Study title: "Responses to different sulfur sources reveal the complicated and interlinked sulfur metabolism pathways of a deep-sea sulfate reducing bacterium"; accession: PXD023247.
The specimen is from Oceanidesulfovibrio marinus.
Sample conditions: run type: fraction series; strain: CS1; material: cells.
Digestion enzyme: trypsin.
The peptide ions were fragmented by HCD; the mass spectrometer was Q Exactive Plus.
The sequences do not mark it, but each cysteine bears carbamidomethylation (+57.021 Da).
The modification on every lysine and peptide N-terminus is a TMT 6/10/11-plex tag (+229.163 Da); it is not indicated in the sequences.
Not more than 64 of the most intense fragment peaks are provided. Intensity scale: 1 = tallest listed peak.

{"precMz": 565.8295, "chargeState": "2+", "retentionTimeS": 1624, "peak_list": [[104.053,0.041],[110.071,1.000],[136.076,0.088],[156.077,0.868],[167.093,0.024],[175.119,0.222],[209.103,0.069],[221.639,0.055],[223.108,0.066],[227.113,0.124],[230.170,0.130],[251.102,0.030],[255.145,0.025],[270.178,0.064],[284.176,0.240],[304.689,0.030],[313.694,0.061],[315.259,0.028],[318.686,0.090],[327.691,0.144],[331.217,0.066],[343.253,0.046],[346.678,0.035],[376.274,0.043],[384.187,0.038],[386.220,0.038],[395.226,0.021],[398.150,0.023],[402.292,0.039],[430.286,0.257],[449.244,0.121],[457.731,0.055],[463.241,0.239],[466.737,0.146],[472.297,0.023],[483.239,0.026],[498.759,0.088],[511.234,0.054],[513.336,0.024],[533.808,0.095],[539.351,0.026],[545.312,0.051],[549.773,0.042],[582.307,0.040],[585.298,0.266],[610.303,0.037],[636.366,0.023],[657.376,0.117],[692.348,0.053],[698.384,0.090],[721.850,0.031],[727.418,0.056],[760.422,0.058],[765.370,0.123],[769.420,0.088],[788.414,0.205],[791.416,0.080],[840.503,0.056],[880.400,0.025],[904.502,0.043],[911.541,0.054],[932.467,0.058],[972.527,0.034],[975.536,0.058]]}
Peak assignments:
- 175.119: y1 +R
- 788.414: y6
- 343.253: b1 +L
- 315.259: a1
- 539.351: a3
- 110.071: H immonium
- 230.170: intact tag
Leading candidate: LHSFLER
Assignment confidence: 0.70
Measured neutral mass: 1129.644 Da
Likely also present: LEQGMHALPSPER (3+), giving b2 472.297, y5 585.298, b4 657.376, y6 698.384, y7 769.420